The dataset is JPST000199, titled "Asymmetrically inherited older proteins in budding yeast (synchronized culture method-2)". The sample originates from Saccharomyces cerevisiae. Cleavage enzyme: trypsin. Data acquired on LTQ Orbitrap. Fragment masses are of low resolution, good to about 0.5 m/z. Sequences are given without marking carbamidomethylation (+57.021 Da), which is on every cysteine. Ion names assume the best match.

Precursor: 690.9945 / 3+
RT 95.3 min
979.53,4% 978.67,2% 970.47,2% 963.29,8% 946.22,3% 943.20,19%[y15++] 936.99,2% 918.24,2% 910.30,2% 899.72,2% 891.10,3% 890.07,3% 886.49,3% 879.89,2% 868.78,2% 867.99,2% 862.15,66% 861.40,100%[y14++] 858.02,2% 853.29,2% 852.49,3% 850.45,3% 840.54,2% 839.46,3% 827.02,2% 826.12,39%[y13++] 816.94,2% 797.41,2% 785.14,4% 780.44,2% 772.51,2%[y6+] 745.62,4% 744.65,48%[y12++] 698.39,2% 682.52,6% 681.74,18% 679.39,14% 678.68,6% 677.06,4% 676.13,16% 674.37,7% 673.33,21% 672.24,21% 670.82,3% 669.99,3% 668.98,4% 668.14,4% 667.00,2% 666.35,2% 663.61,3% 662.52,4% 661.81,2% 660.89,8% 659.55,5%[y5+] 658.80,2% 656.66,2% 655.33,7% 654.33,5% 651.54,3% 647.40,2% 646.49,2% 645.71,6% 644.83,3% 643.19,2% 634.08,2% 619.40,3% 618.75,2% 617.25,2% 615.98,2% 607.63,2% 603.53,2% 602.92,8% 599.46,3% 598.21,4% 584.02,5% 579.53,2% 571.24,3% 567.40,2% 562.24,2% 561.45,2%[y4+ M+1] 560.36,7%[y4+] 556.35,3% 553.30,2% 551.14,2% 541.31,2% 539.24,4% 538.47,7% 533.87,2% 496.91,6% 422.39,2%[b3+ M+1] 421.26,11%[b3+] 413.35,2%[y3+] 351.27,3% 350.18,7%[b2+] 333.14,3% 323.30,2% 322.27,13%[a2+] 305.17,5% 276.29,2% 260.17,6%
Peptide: WYAYPWESTDIVFHTR (99%)
Molecular formula: C100H131N23O26 | Precursor error: -0.9 ppm | Matched intensity: 39% | Bonds covered: 8 of 15 | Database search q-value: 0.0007 | Protein: Hypoxanthine-guanine phosphoribosyltransferase (HPT1, Q04178) | Residues: 188-203 | Organism: Saccharomyces cerevisiae | Measured neutral mass: 2069.962 Da | Order not shown by the fragments: P5-D10, H14-R16